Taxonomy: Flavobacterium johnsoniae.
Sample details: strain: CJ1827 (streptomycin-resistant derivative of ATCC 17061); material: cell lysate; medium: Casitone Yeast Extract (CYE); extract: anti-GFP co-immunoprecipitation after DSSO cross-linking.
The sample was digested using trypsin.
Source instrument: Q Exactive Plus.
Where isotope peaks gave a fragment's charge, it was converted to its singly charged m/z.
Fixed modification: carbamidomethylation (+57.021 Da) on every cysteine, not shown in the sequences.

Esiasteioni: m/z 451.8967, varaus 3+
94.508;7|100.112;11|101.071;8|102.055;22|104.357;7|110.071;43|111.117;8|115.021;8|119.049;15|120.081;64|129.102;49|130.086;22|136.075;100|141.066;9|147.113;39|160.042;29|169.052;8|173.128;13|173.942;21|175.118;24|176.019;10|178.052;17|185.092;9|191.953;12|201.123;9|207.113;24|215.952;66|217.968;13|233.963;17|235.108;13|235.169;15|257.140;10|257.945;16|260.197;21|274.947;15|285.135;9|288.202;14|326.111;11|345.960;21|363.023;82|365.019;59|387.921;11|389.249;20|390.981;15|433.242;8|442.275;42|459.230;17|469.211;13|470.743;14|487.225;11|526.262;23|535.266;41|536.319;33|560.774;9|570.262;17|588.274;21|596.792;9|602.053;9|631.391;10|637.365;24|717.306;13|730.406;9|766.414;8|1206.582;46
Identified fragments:
mz,ion
175.118,y1+ +R
288.202,y2+ +I
389.249,y3+ +T
536.319,y4+ +F
637.365,y5+ +T
766.414,y6+ +E
487.225,b5+
588.274,b6+ +T
717.306,b7+ +E
469.211,b5-H2O+
235.108,b5-H2O++
570.262,b6-H2O+
459.230,a5+
102.055,Imm-E
120.081,Imm-F
Ranked matches:
* RGS(fo)GTTETFTIR (0.40)
* (fo)-RGSGTTETFTIR (0.30)
* RGSGT(fo)TETFTIR (0.15)
* another sequence or form (0.15)
Measured neutral mass: 1352.668 Da